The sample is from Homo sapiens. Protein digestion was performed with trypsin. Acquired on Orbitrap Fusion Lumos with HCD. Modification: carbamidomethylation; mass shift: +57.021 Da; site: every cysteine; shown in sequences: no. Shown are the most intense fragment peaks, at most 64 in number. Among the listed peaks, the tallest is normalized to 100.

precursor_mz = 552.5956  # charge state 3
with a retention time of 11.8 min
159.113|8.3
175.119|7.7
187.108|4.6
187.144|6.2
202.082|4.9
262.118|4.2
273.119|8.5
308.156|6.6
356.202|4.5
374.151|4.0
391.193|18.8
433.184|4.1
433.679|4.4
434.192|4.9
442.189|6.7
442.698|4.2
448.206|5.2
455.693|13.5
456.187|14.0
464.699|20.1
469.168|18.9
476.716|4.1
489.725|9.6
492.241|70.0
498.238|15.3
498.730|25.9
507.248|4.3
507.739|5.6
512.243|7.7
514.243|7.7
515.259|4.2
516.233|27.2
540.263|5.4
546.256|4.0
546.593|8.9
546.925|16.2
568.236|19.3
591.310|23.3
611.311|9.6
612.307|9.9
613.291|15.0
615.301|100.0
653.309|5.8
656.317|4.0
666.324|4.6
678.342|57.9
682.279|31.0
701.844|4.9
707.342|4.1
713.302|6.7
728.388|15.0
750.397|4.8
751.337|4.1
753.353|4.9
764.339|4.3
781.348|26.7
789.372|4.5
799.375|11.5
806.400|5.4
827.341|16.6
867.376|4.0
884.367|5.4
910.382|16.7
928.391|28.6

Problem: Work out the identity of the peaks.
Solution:
* 356.202 = y3
* 516.233 = y4
* 615.301 = y5
* 308.156 = y5^2
* 728.388 = y6
* 262.118 = b2
* 713.302 = b7
* 827.341 = b8
* 928.391 = b9
* 464.699 = b9^2
* 751.337 = b14^2
* 653.309 = y12-H2O^2
* 910.382 = b9-H2O
* 455.693 = b9-H2O^2
* 456.187 = b9-NH3^2
* 512.243 = b10-H2O^2
* 546.593 = precursor-H2O^3
* 546.925 = precursor-NH3^3
* 374.151 = int. VCN

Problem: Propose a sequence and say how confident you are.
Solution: FNAHGDANTIVCNSK(+8)
How sure: 0.99

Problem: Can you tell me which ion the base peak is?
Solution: The peak at m/z 615.301 belongs to y5, i.e. the last 5 residues (VCNSK), charge 1+.

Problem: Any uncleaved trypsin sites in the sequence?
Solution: Missed cleavages: none.